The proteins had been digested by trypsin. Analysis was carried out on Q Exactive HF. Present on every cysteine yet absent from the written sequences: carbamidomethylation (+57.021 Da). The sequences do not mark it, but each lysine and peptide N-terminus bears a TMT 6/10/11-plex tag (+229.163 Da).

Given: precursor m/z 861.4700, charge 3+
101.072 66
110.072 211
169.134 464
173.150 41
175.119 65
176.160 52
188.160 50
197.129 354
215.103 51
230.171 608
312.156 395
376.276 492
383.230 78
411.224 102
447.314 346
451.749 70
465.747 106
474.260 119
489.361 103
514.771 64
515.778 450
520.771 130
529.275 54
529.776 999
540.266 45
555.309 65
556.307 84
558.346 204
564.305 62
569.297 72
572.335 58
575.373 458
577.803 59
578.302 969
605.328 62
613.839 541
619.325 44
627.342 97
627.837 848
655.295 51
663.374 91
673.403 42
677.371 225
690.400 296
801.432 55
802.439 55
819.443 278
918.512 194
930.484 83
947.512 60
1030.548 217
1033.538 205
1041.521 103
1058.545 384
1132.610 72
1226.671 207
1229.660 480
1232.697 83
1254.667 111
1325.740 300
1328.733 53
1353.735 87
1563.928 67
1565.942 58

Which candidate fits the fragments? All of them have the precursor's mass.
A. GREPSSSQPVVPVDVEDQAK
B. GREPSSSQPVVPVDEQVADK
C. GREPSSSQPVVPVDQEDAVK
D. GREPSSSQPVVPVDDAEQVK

Best fit: A

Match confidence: 99%
Ion assignments: 529.776 b8 2+, 578.302 b9 2+, 627.837 b10 2+, 230.171 intact tag, 376.276 y1, 1229.660 y9, 169.134 internal PV-CO, 575.373 y3, 312.156 internal PVD, 1058.545 b8, 197.129 internal PV, 447.314 y2, 1325.740 a11, 690.400 y4, 819.443 y5, 677.371 b11 2+, 1030.548 a8, 1226.671 a10, 1033.538 y7, 558.346 y3-NH3, 918.512 y6, 520.771 b8-H2O 2+, 1254.667 b10, 465.747 b7 2+, 1041.521 b8-NH3, 411.224 internal VPVD, 1353.735 b11, 930.484 b7, 1132.610 y8, 569.297 b9-H2O 2+, 101.072 Q immonium, 555.309 b3-NH3, 572.335 b3, 802.439 y5-H2O isotope, 801.432 y5-H2O, 1328.733 y10, 215.103 internal VD, 655.295 internal PVDVED, 540.266 internal PVDVE, 619.325 b10-NH3 2+